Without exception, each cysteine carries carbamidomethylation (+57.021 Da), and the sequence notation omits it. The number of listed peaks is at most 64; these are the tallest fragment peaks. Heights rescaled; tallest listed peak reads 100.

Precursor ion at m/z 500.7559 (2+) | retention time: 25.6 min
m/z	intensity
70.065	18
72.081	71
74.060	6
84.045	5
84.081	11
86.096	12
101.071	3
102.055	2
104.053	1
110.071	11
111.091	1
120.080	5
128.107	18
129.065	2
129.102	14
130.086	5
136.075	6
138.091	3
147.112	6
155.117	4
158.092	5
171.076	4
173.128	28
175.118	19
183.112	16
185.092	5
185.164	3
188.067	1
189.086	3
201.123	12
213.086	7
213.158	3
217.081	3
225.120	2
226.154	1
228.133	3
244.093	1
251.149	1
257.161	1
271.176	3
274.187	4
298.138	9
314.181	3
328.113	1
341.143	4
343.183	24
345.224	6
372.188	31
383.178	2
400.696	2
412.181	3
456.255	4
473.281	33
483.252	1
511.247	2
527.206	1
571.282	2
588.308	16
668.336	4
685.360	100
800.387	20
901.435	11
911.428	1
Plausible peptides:
1. VTDPDQAVR, 99%
Modified residues: none | Formula: C41H69N13O16 | Calculated mass: 999.4985 Da | Mass error: -1.3 ppm | Neutral mass: 999.497 Da
Explained peaks:
70.065	18	immonium P
72.081	71	immonium V
74.060	6	immonium T
84.045	5	immonium Q-17
84.081	11	?
86.096	12	?
101.071	3	immonium Q
102.055	2	?
104.053	1	?
110.071	11	?
111.091	1	?
120.080	5	?
128.107	18	?
129.065	2	?
129.102	14	?
130.086	5	?
136.075	6	?
138.091	3	?
147.112	6	?
155.117	4	?
158.092	5	y1-17
171.076	4	?
173.128	28	a2
175.118	19	y1
183.112	16	b2-18
185.092	5	int DP-28
185.164	3	?
188.067	1	?
189.086	3	int TD-28
201.123	12	b2
213.086	7	int DP
213.158	3	?
217.081	3	int TD
225.120	2	?
226.154	1	?
228.133	3	?
244.093	1	int DQ
251.149	1	?
257.161	1	y2-17
271.176	3	?
274.187	4	y2
298.138	9	b3-18
314.181	3	?
328.113	1	int DPD
341.143	4	int PDQ
343.183	24	y6^2+
345.224	6	y3
372.188	31	?
383.178	2	?
400.696	2	y7^2+
412.181	3	int PDQA
456.255	4	y4-17
473.281	33	y4
483.252	1	?
511.247	2	int PDQAV
527.206	1	?
571.282	2	y5-17
588.308	16	y5
668.336	4	y6-17
685.360	100	y6
800.387	20	y7
901.435	11	y8
911.428	1	?

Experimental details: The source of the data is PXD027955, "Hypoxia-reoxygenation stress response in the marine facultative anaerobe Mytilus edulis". The specimen is from Mytilus edulis. Conditions of this sample: material: digestive gland mitochondria; extract: phosphoprotein enrichment; treatment: hypoxia-reoxygenation (10 min anoxia, 15 min reoxygenation). Proteolysis was carried out with trypsin. Acquired on Q Exactive.